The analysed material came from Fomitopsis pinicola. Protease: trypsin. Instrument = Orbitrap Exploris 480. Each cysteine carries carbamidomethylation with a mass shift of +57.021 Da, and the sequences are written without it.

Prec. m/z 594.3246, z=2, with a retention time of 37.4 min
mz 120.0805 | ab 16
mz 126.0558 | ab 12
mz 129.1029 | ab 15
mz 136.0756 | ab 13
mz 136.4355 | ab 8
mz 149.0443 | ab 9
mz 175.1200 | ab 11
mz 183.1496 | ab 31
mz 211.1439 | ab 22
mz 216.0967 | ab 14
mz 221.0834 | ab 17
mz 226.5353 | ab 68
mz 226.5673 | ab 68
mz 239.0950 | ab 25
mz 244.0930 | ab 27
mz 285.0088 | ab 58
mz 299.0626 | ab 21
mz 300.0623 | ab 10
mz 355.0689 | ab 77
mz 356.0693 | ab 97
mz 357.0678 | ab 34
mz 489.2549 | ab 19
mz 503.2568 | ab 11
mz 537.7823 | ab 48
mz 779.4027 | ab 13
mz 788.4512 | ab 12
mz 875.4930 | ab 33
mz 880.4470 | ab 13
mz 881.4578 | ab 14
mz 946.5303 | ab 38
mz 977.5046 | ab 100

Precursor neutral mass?
1186.635 Da, calculated as (m/z − 1.00728) × 2.

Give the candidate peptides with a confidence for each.
* LPPTYIEQAR (confident, 99%)

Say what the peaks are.
136.0756 -> immonium Y | 175.1200 -> y(1) | 183.1496 -> a(2) | 211.1439 -> b(2) | 489.2549 -> y(8)^2+ | 503.2568 -> y(4) | 537.7823 -> y(9)^2+ | 779.4027 -> y(6) | 880.4470 -> y(7) | 881.4578 -> y(7) M+1 | 977.5046 -> y(8)

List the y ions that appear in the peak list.
y1, y4, y6, y7, y8 and y9.